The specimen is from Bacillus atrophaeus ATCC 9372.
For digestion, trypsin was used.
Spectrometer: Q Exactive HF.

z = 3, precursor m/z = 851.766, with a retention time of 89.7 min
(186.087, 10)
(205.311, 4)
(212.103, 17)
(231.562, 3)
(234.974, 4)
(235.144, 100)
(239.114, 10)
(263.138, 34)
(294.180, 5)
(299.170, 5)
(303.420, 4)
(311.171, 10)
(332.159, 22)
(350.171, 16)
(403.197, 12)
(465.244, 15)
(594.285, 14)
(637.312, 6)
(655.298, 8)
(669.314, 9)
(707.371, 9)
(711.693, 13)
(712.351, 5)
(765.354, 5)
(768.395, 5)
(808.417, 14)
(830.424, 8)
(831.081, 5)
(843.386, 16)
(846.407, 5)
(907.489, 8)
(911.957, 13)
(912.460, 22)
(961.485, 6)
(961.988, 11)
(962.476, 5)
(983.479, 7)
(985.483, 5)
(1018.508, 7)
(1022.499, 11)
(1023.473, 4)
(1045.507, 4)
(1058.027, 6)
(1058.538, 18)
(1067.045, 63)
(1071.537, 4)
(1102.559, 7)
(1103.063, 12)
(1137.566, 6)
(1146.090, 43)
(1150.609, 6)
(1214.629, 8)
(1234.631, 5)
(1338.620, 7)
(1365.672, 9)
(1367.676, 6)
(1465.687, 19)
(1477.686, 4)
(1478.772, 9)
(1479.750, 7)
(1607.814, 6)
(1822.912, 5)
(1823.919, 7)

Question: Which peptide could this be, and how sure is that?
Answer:
1) YVSAPNVSQELNTKDVTIEGNFK, 99%

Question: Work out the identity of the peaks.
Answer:
- internal PN, 212.103
- a2, 235.144
- b2, 263.138
- y2, 294.180
- internal PNV, 311.171
- b3-H2O, 332.159
- b3, 350.171
- b4-H2O, 403.197
- y4, 465.244
- y5, 594.285
- internal PNVSQE, 655.298
- y6, 707.371
- y7, 808.417
- y8, 907.489
- y16++, 911.957
- y16++ isotope, 912.460
- y17++, 961.485
- y17++ isotope, 961.988
- y18++, 1018.508
- y9, 1022.499
- y19-H2O++, 1058.027
- y19-NH3++, 1058.538
- y19++, 1067.045
- y20++, 1102.559
- y20++ isotope, 1103.063
- y21-NH3++, 1137.566
- y21++, 1146.090
- y10, 1150.609
- y11-NH3, 1234.631
- y13, 1478.772
- y14, 1607.814
- y16, 1822.912
- y16 isotope, 1823.919

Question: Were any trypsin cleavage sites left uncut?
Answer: 1 (after K14).

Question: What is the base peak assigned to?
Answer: The annotation at m/z 235.144 is a2, which stands for the first 2 residues (YV), charge 1+, minus CO.